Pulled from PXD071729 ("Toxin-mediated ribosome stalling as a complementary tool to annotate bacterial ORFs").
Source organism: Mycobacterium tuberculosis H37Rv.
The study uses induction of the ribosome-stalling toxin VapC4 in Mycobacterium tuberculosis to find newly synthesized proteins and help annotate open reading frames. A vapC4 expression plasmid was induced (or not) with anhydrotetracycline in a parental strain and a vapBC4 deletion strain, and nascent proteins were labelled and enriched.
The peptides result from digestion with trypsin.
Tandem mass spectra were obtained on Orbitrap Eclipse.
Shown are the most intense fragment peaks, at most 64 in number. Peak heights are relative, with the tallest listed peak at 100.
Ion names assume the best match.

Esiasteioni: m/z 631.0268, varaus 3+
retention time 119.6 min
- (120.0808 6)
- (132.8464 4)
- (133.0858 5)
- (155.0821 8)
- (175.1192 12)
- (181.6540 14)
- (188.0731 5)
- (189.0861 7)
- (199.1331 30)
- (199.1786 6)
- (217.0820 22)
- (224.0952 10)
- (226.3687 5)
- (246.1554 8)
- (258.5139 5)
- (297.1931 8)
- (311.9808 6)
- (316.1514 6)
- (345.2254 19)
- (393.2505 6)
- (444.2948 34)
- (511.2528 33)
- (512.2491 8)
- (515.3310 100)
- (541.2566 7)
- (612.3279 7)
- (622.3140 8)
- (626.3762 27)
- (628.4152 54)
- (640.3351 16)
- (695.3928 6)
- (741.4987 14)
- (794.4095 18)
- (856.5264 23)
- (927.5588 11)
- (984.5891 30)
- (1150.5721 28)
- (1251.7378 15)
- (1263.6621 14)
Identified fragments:
- 175.1192: y(1)
- 246.1554: y(2)
- 345.2254: y(3)
- 444.2948: y(4)
- 515.3310: y(5)
- 628.4152: y(6)
- 741.4987: y(7)
- 856.5264: y(8)
- 927.5588: y(9)
- 984.5891: y(10)
- 1251.7378: y(13)
- 626.3762: y(13)^2+
- 217.0820: b(2)
- 316.1514: b(3)
- 640.3351: b(7)
- 794.4095: b(9)
- 1150.5721: b(13)
- 1263.6621: b(14)
- 622.3140: b(7)-H2O
- 189.0861: a(2)
- 155.0821: GP internal
- 511.2528: PGLGAD internal
Possible sequences:
#1 SEVGGPLPGLGADLLAVVAR (99%)
Modifications: none
Chemical formula: C84H143N23O26
Calculated mass: 1890.0575 Da
Backbone bonds with an ion: 14 of 19
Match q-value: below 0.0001
Protein's organism: Mycobacterium tuberculosis
Stretches of unproven order: S1-E2, G4-L7, P8-G9